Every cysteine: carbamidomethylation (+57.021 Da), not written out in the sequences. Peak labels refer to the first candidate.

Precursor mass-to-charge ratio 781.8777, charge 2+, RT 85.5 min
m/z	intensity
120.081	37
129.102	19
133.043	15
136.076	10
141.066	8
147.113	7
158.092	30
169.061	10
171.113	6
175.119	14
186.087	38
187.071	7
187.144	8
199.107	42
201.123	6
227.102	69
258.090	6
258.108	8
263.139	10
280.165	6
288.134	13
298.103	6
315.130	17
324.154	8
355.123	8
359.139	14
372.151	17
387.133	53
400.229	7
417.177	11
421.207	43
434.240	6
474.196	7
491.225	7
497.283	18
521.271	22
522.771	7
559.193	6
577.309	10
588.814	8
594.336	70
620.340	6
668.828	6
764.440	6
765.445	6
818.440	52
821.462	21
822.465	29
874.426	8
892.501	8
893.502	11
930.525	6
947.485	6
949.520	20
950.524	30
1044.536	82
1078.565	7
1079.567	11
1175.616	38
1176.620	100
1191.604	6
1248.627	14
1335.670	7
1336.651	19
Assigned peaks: 120.081 [imm. F], 129.102 [y1-H2O+], 147.113 [y1+], 158.092 [a2+], 169.061 [b2-NH3+], 186.087 [b2+], 258.108 [int(AEG)], 298.103 [b3-NH3+], 315.130 [b3+], 324.154 [int(PEP)], 355.123 [b4-NH3+], 372.151 [b4+], 434.240 [y3+], 521.271 [y4+], 522.771 [y9++], 620.340 [y5+], 818.440 [y7+], 947.485 [y8+], 1044.536 [y9+], 1191.604 [y10+], 1248.627 [y11+]
Ranking:
* NAEGFPEPTVSWTK (99%)
Formula: C71H103N17O23 | Calculated monoisotopic mass: 1561.7413 Da | Error: -0.3 ppm | Bond coverage: 10 of 13 | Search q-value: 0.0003 | Species: Bos taurus | Order not shown by the fragments: N1-A2, P8-T9, W12-T13

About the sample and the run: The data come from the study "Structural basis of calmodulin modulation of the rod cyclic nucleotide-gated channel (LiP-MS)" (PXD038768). Organism: Bos taurus. The proteins were cleaved with trypsin. Instrument and fragmentation method: Orbitrap Exploris 480, HCD.